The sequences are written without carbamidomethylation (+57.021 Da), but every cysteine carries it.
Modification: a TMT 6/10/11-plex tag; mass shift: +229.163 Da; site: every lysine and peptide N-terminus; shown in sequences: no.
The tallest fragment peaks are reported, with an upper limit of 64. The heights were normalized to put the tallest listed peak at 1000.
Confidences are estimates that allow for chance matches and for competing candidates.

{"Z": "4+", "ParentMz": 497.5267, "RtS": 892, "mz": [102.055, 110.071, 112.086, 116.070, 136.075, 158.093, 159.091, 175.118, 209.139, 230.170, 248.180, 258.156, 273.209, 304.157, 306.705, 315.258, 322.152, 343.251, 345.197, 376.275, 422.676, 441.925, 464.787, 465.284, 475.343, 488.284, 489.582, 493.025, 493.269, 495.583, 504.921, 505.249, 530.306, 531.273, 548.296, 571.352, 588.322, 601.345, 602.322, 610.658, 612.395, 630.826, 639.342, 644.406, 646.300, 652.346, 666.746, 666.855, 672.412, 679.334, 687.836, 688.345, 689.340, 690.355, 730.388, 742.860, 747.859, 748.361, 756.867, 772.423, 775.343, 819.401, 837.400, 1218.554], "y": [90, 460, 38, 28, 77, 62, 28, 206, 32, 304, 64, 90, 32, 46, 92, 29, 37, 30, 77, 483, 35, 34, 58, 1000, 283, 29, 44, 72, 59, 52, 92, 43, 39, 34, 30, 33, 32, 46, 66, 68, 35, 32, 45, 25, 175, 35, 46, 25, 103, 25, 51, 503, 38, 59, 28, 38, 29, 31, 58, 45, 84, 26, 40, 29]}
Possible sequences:
1. DWDEAKGDHVK [firm]
PTMs: only the fixed ones
Calculated mass: 1986.0779 Da
Share of listed intensity explained: 53%
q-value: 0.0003
Neutral mass: 1986.078 Da
Residues the ladder does not order: none
Ion assignments: 102.055 imm E; 110.071 imm H; 159.091 imm W; 230.170 intact tag; 306.705 y3++; 345.197 b1+; 376.275 y1+; 475.343 y2+; 493.025 p-H2O++++; 493.269 p-NH3++++; 504.921 b9+++; 531.273 b2+; 548.296 y10+++; 571.352 y6++; 601.345 AKGD internal; 602.322 b6++; 612.395 y3+; 630.826 b7++; 646.300 b3+; 679.334 b8-H2O++; 688.345 b8++; 747.859 b9-H2O++; 748.361 b9-NH3++; 756.867 b9++; 775.343 b4+

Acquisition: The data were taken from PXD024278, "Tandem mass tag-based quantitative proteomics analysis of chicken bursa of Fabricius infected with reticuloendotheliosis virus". The sample was obtained from Gallus gallus. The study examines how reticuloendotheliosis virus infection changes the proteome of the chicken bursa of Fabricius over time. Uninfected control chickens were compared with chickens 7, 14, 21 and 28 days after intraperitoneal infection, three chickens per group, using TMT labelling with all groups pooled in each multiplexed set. Recorded for this sample: strain: specific-pathogen-free chicken; material: bursa of Fabricius; fraction: 5. Protein cleavage by trypsin. MS instrument: Q Exactive Plus | fragmentation: HCD.